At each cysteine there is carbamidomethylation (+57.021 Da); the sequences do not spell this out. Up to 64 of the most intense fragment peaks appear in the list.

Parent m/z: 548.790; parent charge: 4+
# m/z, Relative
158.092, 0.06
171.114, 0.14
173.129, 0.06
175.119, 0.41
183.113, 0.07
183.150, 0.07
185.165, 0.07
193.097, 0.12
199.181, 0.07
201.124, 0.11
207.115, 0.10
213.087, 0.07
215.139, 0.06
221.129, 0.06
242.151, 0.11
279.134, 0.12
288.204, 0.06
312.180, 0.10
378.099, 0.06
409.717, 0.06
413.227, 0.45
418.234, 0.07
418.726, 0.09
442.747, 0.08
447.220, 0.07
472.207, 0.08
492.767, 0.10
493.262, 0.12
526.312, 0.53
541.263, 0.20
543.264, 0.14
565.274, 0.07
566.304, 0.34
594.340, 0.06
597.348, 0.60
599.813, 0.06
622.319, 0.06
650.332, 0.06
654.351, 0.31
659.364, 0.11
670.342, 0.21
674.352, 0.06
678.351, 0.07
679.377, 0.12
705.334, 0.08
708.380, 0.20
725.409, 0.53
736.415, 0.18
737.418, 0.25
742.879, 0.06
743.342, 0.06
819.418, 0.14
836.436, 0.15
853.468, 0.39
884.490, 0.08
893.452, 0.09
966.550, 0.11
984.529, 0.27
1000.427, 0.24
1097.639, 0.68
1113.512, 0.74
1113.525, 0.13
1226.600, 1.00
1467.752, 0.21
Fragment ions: 175.119 [y1], 312.180 [y2], 413.227 [y3], 207.115 [y3²⁺], 526.312 [y4], 597.348 [y5], 725.409 [y6], 853.468 [y7], 966.550 [y8], 171.114 [b2], 1113.512 [b9], 1226.600 [b10], 670.342 [b11²⁺], 1467.752 [b12], 158.092 [y1-NH3], 708.380 [y6-NH3], 836.436 [y7-NH3], 418.234 [y7-H2O²⁺], 418.726 [y7-NH3²⁺], 215.139 [LT internal], 242.151 [LQ internal]
Peptide call: LGYTFHHQELLQQALTHR, 99%
Chemical formula: C99H150N30O27
Matched intensity: 54%
Bond coverage: 10 of 17
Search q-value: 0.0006
Order taken from the database: L1-G2, Y3-E9

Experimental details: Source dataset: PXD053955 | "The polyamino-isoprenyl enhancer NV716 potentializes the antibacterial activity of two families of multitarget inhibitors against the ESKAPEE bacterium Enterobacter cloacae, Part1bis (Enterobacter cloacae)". The biological material was derived from Enterobacter cloacae. Cells treated overnight with probe plus NV716 were bead-lysed, clicked to desthiobiotin-PEG3-azide and enriched on streptavidin. Proteins ran briefly into a NuPAGE gel and were trypsin digested. LC-MS/MS ran on a Q Exactive Plus with HCD, label-free quantification. Experimental condition: strain: ATCC 23355; material: cell lysate; extract: streptavidin enrichment of click-labelled proteins. Digestion was done with trypsin. Acquisition was done on Q Exactive Plus. Peaks come from MaxQuant's processed lists, in which most multiply charged fragments are given as 1+.